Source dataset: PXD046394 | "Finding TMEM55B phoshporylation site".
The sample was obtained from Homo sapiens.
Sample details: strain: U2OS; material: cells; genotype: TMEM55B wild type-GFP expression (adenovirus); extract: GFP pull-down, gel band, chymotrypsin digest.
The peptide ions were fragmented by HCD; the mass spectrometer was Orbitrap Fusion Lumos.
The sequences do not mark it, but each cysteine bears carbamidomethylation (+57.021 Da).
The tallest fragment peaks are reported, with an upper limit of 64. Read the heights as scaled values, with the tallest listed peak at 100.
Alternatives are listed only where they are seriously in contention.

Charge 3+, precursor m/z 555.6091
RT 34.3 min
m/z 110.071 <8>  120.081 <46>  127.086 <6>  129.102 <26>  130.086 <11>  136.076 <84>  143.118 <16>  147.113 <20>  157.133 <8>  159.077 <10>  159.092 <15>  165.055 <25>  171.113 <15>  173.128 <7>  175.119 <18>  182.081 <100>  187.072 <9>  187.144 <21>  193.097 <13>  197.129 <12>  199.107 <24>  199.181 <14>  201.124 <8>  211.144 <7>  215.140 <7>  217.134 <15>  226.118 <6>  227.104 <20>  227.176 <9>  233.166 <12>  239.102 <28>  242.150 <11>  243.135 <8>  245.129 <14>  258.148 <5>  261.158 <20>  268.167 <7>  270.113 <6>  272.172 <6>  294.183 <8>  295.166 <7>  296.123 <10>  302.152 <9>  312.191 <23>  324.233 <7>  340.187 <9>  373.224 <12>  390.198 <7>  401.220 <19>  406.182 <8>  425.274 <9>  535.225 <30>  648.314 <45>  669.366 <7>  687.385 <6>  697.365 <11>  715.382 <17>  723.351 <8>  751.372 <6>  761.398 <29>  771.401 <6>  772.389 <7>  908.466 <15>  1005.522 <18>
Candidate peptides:
  VAAAESMPFLLECAR (almost certain)
Modified residues: only the fixed ones; Formula: C72H117N19O22S2; Calculated monoisotopic mass: 1663.8062 Da; Precursor error: -0.4 ppm; Bonds covered: 9 of 14; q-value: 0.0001; Protein match: Ran-binding protein 6 (RANBP6, O60518); Residues: 729-743; Taxon: Homo sapiens; Observed mass: 1663.805 Da; Residues whose order the peaks leave open: V1-A2, A4-M7, C13-A14
Assigned peaks:
175.12	y1
406.18	y3
535.23	y4
648.31	y5
761.40	y6
908.47	y7
1005.52	y8
171.11	b2
242.15	b3
143.12	a2
120.08	F immonium